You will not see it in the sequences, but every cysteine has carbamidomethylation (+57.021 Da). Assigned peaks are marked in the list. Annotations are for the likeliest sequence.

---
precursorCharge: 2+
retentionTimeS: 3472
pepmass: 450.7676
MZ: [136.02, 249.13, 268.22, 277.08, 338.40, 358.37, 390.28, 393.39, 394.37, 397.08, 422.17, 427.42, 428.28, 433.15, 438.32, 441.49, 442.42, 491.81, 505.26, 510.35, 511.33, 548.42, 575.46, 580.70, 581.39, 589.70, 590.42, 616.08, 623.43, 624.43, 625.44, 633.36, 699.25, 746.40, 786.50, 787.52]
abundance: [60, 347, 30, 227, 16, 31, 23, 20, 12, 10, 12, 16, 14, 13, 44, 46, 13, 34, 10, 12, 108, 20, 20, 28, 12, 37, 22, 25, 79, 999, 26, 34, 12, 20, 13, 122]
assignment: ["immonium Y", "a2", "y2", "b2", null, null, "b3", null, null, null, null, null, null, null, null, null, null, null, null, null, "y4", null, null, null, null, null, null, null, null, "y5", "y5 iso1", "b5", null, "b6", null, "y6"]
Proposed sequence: LYINEIK[Label:13C(6)15N(2)]
Probability correct: 0.99
Elemental formula: C36[13C]6H69N7[15N]2O12
Precursor mass error: -0.1 ppm
Matched intensity: 78%
Cleavages seen: 5 of 6
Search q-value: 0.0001
Protein match: UPF0738 protein NWMN_0875 (NWMN_0875, A6QFL5)
Taxon: Staphylococcus aureus
Measured neutral mass: 899.521 Da
Residues the ladder does not order: N4-E5

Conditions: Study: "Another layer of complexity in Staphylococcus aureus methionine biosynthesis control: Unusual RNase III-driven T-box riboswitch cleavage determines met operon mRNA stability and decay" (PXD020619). This sample is of Staphylococcus aureus subsp. aureus str. Newman origin. enzyme=trypsin. Fragmentation technique: CID. Fragment tolerance: 0.5 m/z.